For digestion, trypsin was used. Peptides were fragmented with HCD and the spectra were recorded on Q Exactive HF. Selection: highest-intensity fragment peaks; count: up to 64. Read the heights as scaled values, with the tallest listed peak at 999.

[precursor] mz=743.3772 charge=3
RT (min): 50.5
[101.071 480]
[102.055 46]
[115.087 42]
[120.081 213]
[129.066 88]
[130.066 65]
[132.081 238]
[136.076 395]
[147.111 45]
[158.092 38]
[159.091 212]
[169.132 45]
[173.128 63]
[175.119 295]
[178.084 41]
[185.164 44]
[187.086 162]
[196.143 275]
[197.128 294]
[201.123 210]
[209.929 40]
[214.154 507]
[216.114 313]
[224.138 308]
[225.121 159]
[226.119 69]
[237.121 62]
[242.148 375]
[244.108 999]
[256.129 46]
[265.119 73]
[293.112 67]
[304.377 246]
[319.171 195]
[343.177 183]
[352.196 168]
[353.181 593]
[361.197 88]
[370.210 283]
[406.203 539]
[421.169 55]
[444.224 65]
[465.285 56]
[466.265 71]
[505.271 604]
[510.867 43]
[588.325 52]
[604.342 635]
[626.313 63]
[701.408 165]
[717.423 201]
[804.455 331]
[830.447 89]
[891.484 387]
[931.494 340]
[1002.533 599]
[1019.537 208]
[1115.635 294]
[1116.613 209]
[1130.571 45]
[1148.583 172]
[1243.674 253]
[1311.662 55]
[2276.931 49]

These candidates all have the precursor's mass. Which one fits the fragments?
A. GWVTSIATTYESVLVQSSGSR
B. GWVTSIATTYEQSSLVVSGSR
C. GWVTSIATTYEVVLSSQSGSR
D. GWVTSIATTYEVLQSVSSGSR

GWVTSIATTYEQSSLVVSGSR, listed as B.

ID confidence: secure, 99%
Fragment annotation: b2 244.108; y6 604.342; y5 505.271; y10-NH3 1002.533; y4 406.203; Q immonium 101.071; Y immonium 136.076; y9 891.484; y8 804.455; a2 216.114; y1 175.119; W immonium 159.091; internal VT 201.123; y10 1019.537; y7 717.423; y3 319.171; b3 343.177; y11 1148.583; internal TY 265.119; internal YE 293.112; b4 444.224; internal VT-CO 173.128; internal TY-CO 237.121; y12 1311.662; internal YEQ 421.169; E immonium 102.055; y11-H2O 1130.571; y1-NH3 158.092